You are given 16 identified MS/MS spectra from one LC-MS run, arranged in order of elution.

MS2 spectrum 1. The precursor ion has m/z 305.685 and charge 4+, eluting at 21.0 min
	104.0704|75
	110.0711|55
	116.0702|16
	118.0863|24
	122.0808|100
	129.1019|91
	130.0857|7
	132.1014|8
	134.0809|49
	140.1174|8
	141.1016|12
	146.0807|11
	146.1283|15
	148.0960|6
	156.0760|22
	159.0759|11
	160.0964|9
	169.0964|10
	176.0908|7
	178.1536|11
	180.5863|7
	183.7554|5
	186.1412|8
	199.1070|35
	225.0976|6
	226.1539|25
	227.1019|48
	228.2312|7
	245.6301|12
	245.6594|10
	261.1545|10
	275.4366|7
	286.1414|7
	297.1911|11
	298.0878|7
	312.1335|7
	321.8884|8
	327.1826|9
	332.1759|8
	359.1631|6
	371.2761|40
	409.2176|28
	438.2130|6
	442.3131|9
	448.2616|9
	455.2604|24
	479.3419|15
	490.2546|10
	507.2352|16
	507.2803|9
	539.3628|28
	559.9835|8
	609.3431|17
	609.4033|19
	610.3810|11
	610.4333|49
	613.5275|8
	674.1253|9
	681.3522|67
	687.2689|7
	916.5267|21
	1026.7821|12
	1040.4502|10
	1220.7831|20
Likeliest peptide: PEPAKSAPAPKK-[Amidated]
How sure: 0.90
Other candidates: none
Calculated monoisotopic mass: 1218.7085 Da
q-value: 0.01
Peak labels: {"y1": 146.1283, "y3": 371.2761, "y3++": 186.1412, "y4": 442.3131, "y5": 539.3628, "b2": 227.1019, "b7": 681.3522, "y1-NH3": 129.1019, "y6-NH3++": 297.1911, "b7-H2O++": 332.1759, "a2": 199.1070, "int PAKSA": 455.2604}

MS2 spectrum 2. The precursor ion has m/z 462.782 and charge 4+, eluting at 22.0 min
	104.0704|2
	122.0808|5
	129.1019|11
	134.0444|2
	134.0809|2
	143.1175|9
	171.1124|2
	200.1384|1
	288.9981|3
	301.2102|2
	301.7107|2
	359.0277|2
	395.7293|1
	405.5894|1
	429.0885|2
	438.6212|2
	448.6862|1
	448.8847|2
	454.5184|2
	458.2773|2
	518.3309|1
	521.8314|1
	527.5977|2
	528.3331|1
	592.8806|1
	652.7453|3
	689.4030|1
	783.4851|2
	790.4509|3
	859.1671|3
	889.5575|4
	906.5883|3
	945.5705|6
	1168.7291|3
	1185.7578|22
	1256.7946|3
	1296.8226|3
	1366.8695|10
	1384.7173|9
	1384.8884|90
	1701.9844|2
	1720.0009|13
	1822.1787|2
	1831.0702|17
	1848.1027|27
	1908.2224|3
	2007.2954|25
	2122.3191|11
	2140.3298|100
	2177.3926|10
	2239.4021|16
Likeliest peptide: KGPKRVAAHITGSNRKK
How sure: 0.90
Other candidates: none
Calculated monoisotopic mass: 1847.0966 Da
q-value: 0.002
Peak labels: {"y6": 689.4030, "y7": 790.4509, "y7++": 395.7293, "y16": 1720.0009, "b9": 945.5705, "b16": 1701.9844, "y1-H2O": 129.1019, "precursor-H2O++++": 458.2773, "precursor": 1848.1027}

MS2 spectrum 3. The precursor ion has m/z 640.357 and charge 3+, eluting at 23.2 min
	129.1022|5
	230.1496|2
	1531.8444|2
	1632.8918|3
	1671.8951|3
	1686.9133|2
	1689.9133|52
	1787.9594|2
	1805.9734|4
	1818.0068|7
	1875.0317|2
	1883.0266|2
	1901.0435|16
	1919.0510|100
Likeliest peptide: TKGTSSFGKRRNKTHTL
How sure: 0.90
Other candidates: none
Calculated monoisotopic mass: 1918.0497 Da
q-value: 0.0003
Peak labels: {"y13": 1531.8444, "y14": 1632.8918, "y15": 1689.9133, "y16": 1818.0068, "b2": 230.1496, "b15": 1686.9133, "b16": 1787.9594, "y15-H2O": 1671.8951, "precursor": 1919.0510}

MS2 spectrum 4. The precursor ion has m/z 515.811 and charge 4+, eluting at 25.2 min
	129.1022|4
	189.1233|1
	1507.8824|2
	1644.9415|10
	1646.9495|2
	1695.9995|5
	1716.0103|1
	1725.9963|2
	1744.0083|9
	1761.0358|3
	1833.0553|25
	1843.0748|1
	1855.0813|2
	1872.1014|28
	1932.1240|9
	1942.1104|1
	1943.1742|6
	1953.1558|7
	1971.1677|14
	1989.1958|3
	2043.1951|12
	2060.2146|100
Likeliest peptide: KVHGSLARAGKVRGQTPKVA
How sure: 0.90
Other candidates: none
Calculated monoisotopic mass: 2059.2127 Da
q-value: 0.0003
Peak labels: {"y2": 189.1233, "y17": 1695.9995, "y18": 1833.0553, "y19": 1932.1240, "b16": 1646.9495, "b17": 1744.0083, "b18": 1872.1014, "b19": 1971.1677, "b17-H2O": 1725.9963, "b18-NH3": 1855.0813, "b19-H2O": 1953.1558, "a17": 1716.0103, "a19": 1943.1742, "precursor": 2060.2146}

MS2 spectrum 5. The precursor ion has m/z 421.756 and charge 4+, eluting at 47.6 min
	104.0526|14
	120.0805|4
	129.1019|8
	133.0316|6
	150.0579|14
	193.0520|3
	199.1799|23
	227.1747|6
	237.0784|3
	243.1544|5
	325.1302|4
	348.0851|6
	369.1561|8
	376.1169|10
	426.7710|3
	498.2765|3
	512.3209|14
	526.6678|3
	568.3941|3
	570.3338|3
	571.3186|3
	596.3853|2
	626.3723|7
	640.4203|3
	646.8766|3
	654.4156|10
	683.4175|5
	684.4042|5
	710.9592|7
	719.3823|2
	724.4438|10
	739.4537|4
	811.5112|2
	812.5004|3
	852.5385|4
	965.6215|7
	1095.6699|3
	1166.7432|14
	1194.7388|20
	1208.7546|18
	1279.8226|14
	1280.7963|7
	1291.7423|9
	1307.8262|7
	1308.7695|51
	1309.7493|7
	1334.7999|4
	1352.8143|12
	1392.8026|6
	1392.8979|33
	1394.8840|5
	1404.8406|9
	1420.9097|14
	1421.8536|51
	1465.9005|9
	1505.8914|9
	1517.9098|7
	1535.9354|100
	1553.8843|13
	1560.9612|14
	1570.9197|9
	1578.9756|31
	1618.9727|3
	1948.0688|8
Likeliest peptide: LLNRVQKLSRVINM
How sure: 0.99
Other candidates: none
Calculated monoisotopic mass: 1682.9978 Da
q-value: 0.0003
Protein match: 26S proteasome non-ATPase regulatory subunit 6 (PSMD6, Q3T0B2)
Peak labels: {"y1": 150.0579, "y6": 719.3823, "y13": 1570.9197, "b2": 227.1747, "b5": 596.3853, "b6": 724.4438, "b7": 852.5385, "b7++": 426.7710, "b8": 965.6215, "b10": 1208.7546, "b11": 1307.8262, "b11++": 654.4156, "b12": 1420.9097, "b12++": 710.9592, "b13+++": 512.3209, "y13-NH3": 1553.8843, "b13-NH3": 1517.9098, "a2": 199.1799, "a5": 568.3941, "a11": 1279.8226, "int NRVQ": 498.2765, "immonium M": 104.0526}

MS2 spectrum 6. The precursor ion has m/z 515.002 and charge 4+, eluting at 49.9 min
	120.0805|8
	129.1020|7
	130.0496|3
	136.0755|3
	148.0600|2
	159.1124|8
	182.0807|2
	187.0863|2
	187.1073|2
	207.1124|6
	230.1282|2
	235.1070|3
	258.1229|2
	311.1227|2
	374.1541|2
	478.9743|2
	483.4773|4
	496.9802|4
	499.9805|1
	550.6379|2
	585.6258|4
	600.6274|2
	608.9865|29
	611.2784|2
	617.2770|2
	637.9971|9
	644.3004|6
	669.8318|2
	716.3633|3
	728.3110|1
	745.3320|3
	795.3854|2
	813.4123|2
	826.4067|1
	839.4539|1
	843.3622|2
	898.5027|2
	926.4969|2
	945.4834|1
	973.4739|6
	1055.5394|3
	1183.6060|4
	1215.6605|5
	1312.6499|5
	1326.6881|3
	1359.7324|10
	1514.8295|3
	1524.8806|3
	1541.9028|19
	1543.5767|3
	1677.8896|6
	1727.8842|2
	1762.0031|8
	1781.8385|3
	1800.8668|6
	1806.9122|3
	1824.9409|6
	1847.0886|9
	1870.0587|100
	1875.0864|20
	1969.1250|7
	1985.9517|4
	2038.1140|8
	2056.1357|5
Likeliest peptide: AWGAFRHFPLEQDKPEE
How sure: 0.90
Other candidates: none
Calculated monoisotopic mass: 2055.9803 Da
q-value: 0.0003
Protein match: Fatty acid synthase (FASN, Q71SP7)
Peak labels: {"y1": 148.0600, "y3": 374.1541, "y5": 617.2770, "y6": 745.3320, "y15+++": 600.6274, "y16": 1985.9517, "b2": 258.1229, "b7": 826.4067, "b8": 973.4739, "b10": 1183.6060, "b11": 1312.6499, "y1-H2O": 130.0496, "y6-NH3": 728.3110, "y15-H2O": 1781.8385, "a2": 230.1282, "a8": 945.4834, "immonium F": 120.0805}
Probably mixed in: SVLRIQPLRVQRDEAIY [z=4] - y1 182.0807, b2 187.1073, y11 1359.7324, b15 1762.0031, y15 1870.0587, b16 1875.0864, y16 1969.1250

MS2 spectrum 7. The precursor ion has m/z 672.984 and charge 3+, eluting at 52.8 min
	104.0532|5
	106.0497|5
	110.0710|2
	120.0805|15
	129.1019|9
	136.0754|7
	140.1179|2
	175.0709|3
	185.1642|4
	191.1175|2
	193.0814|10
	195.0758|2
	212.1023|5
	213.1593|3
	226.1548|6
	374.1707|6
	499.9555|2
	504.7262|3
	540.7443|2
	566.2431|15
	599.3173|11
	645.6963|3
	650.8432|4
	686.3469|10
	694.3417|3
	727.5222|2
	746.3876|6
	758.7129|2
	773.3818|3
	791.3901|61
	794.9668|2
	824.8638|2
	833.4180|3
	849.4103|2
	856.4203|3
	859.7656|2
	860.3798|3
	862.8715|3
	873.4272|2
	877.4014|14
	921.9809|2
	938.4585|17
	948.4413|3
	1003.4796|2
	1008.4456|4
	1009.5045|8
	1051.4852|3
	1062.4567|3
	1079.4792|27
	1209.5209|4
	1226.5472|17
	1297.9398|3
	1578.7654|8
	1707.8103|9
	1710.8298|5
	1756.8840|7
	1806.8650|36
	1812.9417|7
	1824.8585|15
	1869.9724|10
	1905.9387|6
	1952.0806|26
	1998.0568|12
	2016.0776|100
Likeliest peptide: NPSGKTEYMAFPKPFESS
How sure: 0.99
Other candidates: none
Calculated monoisotopic mass: 2015.9299 Da
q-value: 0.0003
Protein match: Pericentriolar material 1 (PCM1, A0A3Q1LX22)
Peak labels: {"y1": 106.0497, "y2": 193.0814, "y5": 566.2431, "y6": 694.3417, "y7": 791.3901, "y8": 938.4585, "y9": 1009.5045, "b2": 212.1023, "b8": 877.4014, "b9": 1008.4456, "b9++": 504.7262, "b10": 1079.4792, "b11": 1226.5472, "b16": 1824.8585, "y2-H2O": 175.0709, "y7-H2O": 773.3818, "b2-NH3": 195.0758, "b8-NH3": 860.3798, "b10-NH3": 1062.4567, "b11-NH3": 1209.5209, "a8": 849.4103, "a10": 1051.4852, "int PK": 226.1548, "int PFE": 374.1707, "int PKPFE": 599.3173, "int PKPFES": 686.3469, "immonium M": 104.0532, "immonium F": 120.0805, "immonium Y": 136.0754}

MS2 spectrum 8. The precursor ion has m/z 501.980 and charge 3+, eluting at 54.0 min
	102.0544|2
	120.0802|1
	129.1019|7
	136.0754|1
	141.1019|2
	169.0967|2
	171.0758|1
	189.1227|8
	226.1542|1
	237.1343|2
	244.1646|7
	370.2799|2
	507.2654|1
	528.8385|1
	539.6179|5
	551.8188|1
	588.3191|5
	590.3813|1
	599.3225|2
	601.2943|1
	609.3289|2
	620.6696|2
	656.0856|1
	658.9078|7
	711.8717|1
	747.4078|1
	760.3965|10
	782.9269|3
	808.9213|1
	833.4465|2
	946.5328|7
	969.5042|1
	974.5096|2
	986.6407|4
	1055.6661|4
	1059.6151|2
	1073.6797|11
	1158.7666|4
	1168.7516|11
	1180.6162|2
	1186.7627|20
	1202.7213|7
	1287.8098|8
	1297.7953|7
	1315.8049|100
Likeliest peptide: KKIPGIHVLSLEIG
How sure: 0.90
Other candidates: none
Calculated monoisotopic mass: 1502.9184 Da
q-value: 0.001
Protein match: Palmitoyl-protein thioesterase 1 (PPT1, P45478)
Peak labels: {"y2": 189.1227, "b2++": 129.1019, "b3": 370.2799, "b9": 986.6407, "b10": 1073.6797, "b11": 1186.7627, "b12": 1315.8049, "b10-H2O": 1055.6661, "b11-H2O": 1168.7516, "b12-H2O": 1297.7953, "a11": 1158.7666, "a12": 1287.8098, "int HV": 237.1343, "immonium E": 102.0544}

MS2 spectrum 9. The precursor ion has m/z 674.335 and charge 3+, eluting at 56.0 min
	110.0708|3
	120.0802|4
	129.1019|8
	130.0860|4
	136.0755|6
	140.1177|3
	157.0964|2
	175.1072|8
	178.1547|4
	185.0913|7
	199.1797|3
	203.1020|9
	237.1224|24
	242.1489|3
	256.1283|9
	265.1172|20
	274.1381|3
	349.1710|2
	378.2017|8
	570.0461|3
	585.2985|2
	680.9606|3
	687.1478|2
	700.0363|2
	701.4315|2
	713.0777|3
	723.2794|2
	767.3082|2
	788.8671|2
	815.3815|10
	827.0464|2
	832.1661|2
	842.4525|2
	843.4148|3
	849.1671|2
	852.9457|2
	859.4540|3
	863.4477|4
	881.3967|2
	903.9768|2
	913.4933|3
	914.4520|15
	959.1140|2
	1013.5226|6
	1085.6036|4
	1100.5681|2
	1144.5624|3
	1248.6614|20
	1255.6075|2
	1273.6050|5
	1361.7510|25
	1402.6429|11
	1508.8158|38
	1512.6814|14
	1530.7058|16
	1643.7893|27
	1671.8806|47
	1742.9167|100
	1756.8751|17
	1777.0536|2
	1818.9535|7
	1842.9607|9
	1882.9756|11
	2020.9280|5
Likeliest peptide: TYIIQEEMVVTEHVSDK
How sure: 0.99
Other candidates: none
Calculated monoisotopic mass: 2019.9823 Da
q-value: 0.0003
Protein match: Integral membrane protein 2C (ITM2C, A2VDN0)
Peak labels: {"y3": 349.1710, "y5": 585.2985, "y7": 815.3815, "y8": 914.4520, "y9": 1013.5226, "y10": 1144.5624, "y11": 1273.6050, "y12": 1402.6429, "y13": 1530.7058, "y14": 1643.7893, "y15": 1756.8751, "b2": 265.1172, "b3": 378.2017, "y1-H2O": 129.1019, "y1-NH3": 130.0860, "y13-H2O": 1512.6814, "a2": 237.1224, "immonium H": 110.0708, "immonium Y": 136.0755}

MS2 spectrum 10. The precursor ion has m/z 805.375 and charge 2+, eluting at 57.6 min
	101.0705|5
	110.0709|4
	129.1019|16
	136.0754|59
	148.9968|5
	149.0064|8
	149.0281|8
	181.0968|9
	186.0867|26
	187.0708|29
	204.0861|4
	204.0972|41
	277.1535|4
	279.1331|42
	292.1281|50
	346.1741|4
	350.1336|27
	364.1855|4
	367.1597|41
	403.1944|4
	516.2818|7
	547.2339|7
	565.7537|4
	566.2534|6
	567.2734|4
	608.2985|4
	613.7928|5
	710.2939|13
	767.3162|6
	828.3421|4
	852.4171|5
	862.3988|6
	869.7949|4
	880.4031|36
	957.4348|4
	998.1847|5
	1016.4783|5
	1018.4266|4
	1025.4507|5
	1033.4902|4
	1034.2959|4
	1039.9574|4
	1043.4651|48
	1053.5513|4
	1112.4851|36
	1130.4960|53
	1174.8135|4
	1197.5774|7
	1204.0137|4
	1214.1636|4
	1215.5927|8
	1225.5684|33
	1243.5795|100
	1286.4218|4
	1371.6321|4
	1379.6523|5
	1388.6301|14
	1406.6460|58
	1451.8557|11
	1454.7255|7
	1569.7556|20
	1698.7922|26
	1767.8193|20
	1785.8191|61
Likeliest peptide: SKDSEYGLYSIYQG
How sure: 0.98
Other candidates: none
Calculated monoisotopic mass: 1608.7308 Da
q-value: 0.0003
Peak labels: {"y2": 204.0972, "y3": 367.1597, "y5": 567.2734, "b5": 547.2339, "b6": 710.2939, "b7": 767.3162, "b8": 880.4031, "b9": 1043.4651, "b10": 1130.4960, "b10++": 565.7537, "b11": 1243.5795, "b12": 1406.6460, "y2-H2O": 186.0867, "y2-NH3": 187.0708, "y3-NH3": 350.1336, "b8-H2O": 862.3988, "b9-H2O": 1025.4507, "b10-H2O": 1112.4851, "b11-H2O": 1225.5684, "b12-H2O": 1388.6301, "a11": 1215.5927, "int LY": 277.1535, "int YQ": 292.1281, "int LYS-H2O": 346.1741, "int LYS": 364.1855, "immonium Q": 101.0705, "immonium Y": 136.0754}

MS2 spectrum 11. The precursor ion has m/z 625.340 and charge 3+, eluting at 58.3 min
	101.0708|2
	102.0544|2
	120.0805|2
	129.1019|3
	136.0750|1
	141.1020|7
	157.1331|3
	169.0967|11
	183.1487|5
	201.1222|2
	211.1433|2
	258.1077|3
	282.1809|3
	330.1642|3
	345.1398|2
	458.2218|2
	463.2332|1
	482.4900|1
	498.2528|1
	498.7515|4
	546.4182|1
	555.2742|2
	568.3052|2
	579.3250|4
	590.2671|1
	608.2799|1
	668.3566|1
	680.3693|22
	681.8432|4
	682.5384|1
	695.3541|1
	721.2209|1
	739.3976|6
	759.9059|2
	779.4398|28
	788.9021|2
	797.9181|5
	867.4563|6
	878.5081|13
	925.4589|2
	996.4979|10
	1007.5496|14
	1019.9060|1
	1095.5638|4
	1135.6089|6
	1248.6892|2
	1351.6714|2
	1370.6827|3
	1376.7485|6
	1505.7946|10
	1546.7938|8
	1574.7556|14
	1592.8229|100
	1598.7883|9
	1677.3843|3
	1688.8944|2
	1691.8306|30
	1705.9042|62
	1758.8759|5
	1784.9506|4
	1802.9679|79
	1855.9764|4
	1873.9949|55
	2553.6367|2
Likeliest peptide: APISEQIQEVVTFREK
How sure: 0.99
Other candidates: none
Calculated monoisotopic mass: 1872.9945 Da
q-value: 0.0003
Protein match: Adenylyl cyclase-associated protein 1 (CAP1, Q3SYV4)
Peak labels: {"y4": 579.3250, "y5": 680.3693, "y6": 779.4398, "y7": 878.5081, "y8": 1007.5496, "y9": 1135.6089, "y9++": 568.3052, "y10": 1248.6892, "y11": 1376.7485, "y12": 1505.7946, "y13": 1592.8229, "y14": 1705.9042, "y15": 1802.9679, "b2": 169.0967, "b3": 282.1809, "b5": 498.2528, "b7": 739.3976, "b8": 867.4563, "b9": 996.4979, "b10": 1095.5638, "y1-H2O": 129.1019, "y14-NH3": 1688.8944, "y15-H2O": 1784.9506, "a2": 141.1020, "precursor": 1873.9949, "int PI-CO": 183.1487, "int IS": 201.1222, "int PI": 211.1433, "int EQ": 258.1077, "int ISE": 330.1642, "int SEQ": 345.1398, "int ISEQ": 458.2218, "int PISEQ": 555.2742, "int PISEQI": 668.3566, "immonium Q": 101.0708, "immonium E": 102.0544, "immonium F": 120.0805}

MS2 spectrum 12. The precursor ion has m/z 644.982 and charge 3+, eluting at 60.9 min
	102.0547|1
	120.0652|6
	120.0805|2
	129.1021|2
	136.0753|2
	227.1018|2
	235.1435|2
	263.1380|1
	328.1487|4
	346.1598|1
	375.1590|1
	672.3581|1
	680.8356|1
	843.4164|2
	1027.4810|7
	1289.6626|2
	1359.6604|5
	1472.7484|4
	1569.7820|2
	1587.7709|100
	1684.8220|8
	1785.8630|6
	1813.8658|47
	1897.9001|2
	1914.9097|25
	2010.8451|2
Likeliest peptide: DEEINRFARLDIDPET
How sure: 0.90
Other candidates: none
Calculated monoisotopic mass: 1931.9225 Da
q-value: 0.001
Protein match: C-1-tetrahydrofolate synthase, cytoplasmic (MTHFD1, A4FUD0)
Peak labels: {"y1": 120.0652, "y3": 346.1598, "b11": 1359.6604, "b12": 1472.7484, "b13": 1587.7709, "b14": 1684.8220, "b15": 1813.8658, "y1-H2O": 102.0547, "y3-H2O": 328.1487, "a15": 1785.8630, "int PE": 227.1018, "immonium F": 120.0805}

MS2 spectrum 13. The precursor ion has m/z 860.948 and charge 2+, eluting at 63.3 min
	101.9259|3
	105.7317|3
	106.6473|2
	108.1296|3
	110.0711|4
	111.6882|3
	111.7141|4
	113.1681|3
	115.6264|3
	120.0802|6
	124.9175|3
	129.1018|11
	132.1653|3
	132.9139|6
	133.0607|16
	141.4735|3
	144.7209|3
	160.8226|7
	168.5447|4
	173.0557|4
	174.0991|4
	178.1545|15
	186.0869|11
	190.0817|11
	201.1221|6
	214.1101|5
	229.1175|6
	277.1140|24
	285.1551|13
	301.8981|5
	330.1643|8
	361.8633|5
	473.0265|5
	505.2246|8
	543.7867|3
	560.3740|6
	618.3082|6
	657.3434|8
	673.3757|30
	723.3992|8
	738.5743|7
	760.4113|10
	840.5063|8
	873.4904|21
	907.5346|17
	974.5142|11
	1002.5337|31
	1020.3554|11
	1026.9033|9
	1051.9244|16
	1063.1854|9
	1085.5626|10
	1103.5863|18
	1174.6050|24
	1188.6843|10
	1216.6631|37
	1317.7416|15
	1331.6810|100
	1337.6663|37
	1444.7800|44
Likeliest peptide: LRQFQSLETLDLSGN
How sure: 0.99
Other candidates: none
Calculated monoisotopic mass: 1719.8792 Da
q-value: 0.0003
Protein match: Leucine rich repeats and immunoglobulin like domains 3 (LRIG3, A0AAA9SF70)
Peak labels: {"y1": 133.0607, "y2": 190.0817, "y3": 277.1140, "y5": 505.2246, "y6": 618.3082, "b5": 673.3757, "b6": 760.4113, "b7": 873.4904, "b8": 1002.5337, "b9": 1103.5863, "b10": 1216.6631, "b11": 1331.6810, "b12": 1444.7800, "y2-NH3": 173.0557, "b9-H2O": 1085.5626, "b9-NH3++": 543.7867, "b11-H2O++": 657.3434, "int SL": 201.1221, "int LD": 229.1175, "int SLE": 330.1643, "immonium F": 120.0802}

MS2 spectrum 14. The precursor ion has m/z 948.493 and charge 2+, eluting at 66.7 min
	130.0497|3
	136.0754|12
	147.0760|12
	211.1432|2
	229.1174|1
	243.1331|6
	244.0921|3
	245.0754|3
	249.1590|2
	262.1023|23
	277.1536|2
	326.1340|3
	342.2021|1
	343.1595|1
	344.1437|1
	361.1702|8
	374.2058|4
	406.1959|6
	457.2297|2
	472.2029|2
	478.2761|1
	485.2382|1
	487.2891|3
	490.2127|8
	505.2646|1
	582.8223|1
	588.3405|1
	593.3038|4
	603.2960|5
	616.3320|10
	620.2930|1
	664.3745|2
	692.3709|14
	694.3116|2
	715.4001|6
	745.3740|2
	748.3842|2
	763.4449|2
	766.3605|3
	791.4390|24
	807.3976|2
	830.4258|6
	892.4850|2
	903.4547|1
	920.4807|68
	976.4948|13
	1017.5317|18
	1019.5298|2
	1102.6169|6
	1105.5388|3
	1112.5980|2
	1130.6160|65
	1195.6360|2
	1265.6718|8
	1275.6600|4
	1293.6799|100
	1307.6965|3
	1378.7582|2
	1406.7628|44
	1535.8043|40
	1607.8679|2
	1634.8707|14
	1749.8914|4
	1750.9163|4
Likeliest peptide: LINHDVVEPLYIEVDQ
How sure: 0.99
Other candidates: none
Calculated monoisotopic mass: 1894.9676 Da
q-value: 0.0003
Protein match: UDP-glucuronic acid decarboxylase 1 (UXS1, A0AAA9T394)
Peak labels: {"y1": 147.0760, "y2": 262.1023, "y3": 361.1702, "y4": 490.2127, "y5": 603.2960, "y6": 766.3605, "y8": 976.4948, "y9": 1105.5388, "b4": 478.2761, "b5": 593.3038, "b6": 692.3709, "b7": 791.4390, "b8": 920.4807, "b9": 1017.5317, "b10": 1130.6160, "b11": 1293.6799, "b12": 1406.7628, "b13": 1535.8043, "b14": 1634.8707, "b15": 1749.8914, "y1-NH3": 130.0497, "y2-H2O": 244.0921, "y2-NH3": 245.0754, "y3-H2O": 343.1595, "y3-NH3": 344.1437, "y4-H2O": 472.2029, "b8-NH3": 903.4547, "b10-H2O": 1112.5980, "b11-H2O": 1275.6600, "a6": 664.3745, "a7": 763.4449, "a8": 892.4850, "a10": 1102.6169, "int PL": 211.1432, "int VE": 229.1174, "int IE": 243.1331, "int LY-CO": 249.1590, "int LY": 277.1536, "int IEV": 342.2021, "int PLY": 374.2058, "int YIE": 406.1959, "int IEVD": 457.2297, "int PLYI": 487.2891, "int YIEV": 505.2646, "int PLYIE": 616.3320, "int PLYIEV": 715.4001, "immonium Y": 136.0754}

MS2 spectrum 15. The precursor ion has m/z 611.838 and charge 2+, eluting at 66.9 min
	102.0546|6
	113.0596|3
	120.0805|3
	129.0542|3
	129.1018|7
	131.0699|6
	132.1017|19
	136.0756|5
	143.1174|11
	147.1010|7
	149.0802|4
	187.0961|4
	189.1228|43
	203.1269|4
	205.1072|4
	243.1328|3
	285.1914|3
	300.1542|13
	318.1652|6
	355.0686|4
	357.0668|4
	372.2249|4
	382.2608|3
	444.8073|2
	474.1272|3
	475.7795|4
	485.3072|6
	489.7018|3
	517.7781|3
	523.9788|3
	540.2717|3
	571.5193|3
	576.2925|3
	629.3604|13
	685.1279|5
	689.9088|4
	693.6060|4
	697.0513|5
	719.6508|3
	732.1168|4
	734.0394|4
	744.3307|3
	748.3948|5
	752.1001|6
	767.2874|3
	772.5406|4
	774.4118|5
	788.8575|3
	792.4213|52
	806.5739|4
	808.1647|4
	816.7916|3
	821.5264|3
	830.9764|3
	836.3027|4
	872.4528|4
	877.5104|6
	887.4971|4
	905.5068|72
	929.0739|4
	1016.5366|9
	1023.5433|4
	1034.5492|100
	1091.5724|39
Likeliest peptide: KGVSLGSYLEGL
How sure: 0.99
Other candidates: none
Calculated monoisotopic mass: 1221.6605 Da
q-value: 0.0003
Protein match: PRELI domain containing protein 3B (PRELID3B, Q58DB0)
Peak labels: {"y1": 132.1017, "y2": 189.1228, "y3": 318.1652, "b3": 285.1914, "b4": 372.2249, "b5": 485.3072, "b7": 629.3604, "b8": 792.4213, "b9": 905.5068, "b10": 1034.5492, "b10++": 517.7781, "b11": 1091.5724, "y3-H2O": 300.1542, "b8-H2O": 774.4118, "b9-H2O": 887.4971, "b10-H2O": 1016.5366, "a9": 877.5104, "int LE": 243.1328, "immonium E": 102.0546, "immonium Y": 136.0756}

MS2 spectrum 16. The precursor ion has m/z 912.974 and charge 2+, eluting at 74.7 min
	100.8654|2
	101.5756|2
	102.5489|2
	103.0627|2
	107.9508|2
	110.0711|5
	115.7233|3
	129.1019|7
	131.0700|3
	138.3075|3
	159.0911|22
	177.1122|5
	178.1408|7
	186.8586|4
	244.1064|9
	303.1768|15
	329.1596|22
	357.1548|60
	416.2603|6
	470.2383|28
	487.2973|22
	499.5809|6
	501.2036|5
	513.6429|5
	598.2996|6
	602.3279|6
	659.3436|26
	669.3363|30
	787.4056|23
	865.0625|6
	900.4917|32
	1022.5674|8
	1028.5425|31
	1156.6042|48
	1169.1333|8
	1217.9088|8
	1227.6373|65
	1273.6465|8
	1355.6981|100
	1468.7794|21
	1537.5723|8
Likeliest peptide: [Acetyl]-AGWIQAQQLQGDALRQ
How sure: 0.99
Other candidates: none
Calculated monoisotopic mass: 1823.9278 Da
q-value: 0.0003
Protein match: Signal transducer and activator of transcription 5A (STAT5A, Q95115)
Peak labels: {"y2": 303.1768, "y3": 416.2603, "y4": 487.2973, "y5": 602.3279, "y6": 659.3436, "y7": 787.4056, "y8": 900.4917, "y9": 1028.5425, "y10": 1156.6042, "y11": 1227.6373, "y12": 1355.6981, "y13": 1468.7794, "b3": 357.1548, "b4": 470.2383, "b5": 598.2996, "b6": 669.3363, "a3": 329.1596, "int GW": 244.1064, "immonium W": 159.0911}

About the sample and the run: The sample was sourced from Bos taurus. There was no protease digestion in this experiment.